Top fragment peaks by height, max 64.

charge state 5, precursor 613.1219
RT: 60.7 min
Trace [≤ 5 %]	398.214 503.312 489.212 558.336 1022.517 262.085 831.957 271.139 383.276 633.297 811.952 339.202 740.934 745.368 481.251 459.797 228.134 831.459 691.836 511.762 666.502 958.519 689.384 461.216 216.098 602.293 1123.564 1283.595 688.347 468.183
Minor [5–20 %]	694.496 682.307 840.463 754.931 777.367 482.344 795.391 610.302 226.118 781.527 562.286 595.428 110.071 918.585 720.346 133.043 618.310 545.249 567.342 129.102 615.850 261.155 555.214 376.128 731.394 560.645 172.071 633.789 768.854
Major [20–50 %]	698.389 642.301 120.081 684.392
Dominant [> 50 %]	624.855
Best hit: RILVLVSHSQDFLNGVC[Carbamidomethyl]TNIIHM[Oxidation]HNK (high, 99%)
Modifications: carbamidomethylation on C17 and oxidation on M23 | Formula: C133H217N41O38S2 | Monoisotopic mass: 3060.5750 Da | Precursor mass error: -0.6 ppm | Share of listed intensity explained: 91% | Source protein: ATP-binding cassette sub-family F member 2 (ABCF2, Q9UG63) | Location: 276-301 | Species: Homo sapiens | Neutral mass: 3060.573 Da
Peak labels: imm(H) at 110.071, imm(F) at 120.081, y1-H2O at 129.102, imm(C(cam)) at 133.043, int(NG) at 172.071, int(SQ) at 216.098, int(LN) at 228.134, y2 at 261.155, int(C[Carbamidomethyl]T) at 262.085, int(NGV) at 271.139, int(C[Carbamidomethyl]TN) at 376.128, b3 at 383.276, y3 at 398.214, b8^2 at 459.797, int(HSQD) at 468.183, y4-CH4SO at 481.251, b4 at 482.344, int(C[Carbamidomethyl]TNI) at 489.212, b9^2 at 503.312, y8^2 at 511.762, y4 at 545.249, b10-H2O^2 at 558.336, b15^3 at 560.645, y9^2 at 562.286, b10^2 at 567.342, b5 at 595.428, y10-CH4SO^2 at 610.302, b11-H2O^2 at 615.850, y5-CH4SO at 618.310, b11^2 at 624.855, y10-H2O^2 at 633.297, y10-NH3^2 at 633.789, y10^2 at 642.301, a6 at 666.502, y5 at 682.307, y12-CH4SO^2 at 688.347, b12-H2O^2 at 689.384, y11^2 at 691.836, b6 at 694.496, b12^2 at 698.389, y12^2 at 720.346, y6-CH4SO at 731.394, y13-CH4SO^2 at 745.368, b13^2 at 754.931, y13-NH3^2 at 768.854, y13^2 at 777.367, b7 at 781.527, y6 at 795.391, b14^2 at 811.952, b15-H2O^2 at 831.459, b15-NH3^2 at 831.957, b15^2 at 840.463, b8 at 918.585, y8-CH4SO at 958.519, y8 at 1022.517, y9 at 1123.564, y10 at 1283.595

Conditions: The sample was sourced from Homo sapiens. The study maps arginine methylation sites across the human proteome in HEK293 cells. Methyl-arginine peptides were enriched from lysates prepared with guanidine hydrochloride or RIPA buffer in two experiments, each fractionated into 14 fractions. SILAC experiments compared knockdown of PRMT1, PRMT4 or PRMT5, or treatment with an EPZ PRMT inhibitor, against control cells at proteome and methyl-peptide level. Experimental condition: strain: HEK293; material: cells; method: SILAC labelling; fraction: 13. Cleavage enzyme: trypsin. Fragment ions were generated by HCD.